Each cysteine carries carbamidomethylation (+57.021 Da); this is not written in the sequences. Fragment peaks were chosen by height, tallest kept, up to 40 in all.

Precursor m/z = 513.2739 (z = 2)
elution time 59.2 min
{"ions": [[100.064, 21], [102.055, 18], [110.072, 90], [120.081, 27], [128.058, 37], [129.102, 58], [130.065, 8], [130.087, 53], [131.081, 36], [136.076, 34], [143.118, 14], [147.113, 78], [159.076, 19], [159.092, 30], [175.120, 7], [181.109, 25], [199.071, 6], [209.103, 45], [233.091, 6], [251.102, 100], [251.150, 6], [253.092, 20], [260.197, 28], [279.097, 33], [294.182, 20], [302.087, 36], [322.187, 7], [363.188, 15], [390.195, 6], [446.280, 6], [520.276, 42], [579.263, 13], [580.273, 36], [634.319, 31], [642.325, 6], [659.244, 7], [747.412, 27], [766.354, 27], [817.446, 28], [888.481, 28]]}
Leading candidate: HAIEEWLK 99%
PTMs: none
Monoisotopic mass: 1024.5342 Da
Precursor mass error: -0.9 ppm
Share of listed intensity explained: 49%
Bonds covered: 6 of 7
Fragment annotation: 102.06 = E immonium, 110.07 = H immonium, 129.10 = y1-H2O, 130.09 = y1-NH3, 147.11 = y1, 159.09 = W immonium, 181.11 = a2, 209.10 = b2, 260.20 = y2, 322.19 = b3, 446.28 = y3, 580.27 = b5, 766.35 = b6, 817.45 = y6, 888.48 = y7

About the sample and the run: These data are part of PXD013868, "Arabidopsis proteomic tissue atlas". Sample source (organism): Arabidopsis thaliana. The sample: strain: Columbia-0; genotype: wild type. Digestion protease: trypsin. The spectra come from Q Exactive HF, and fragmentation was by HCD.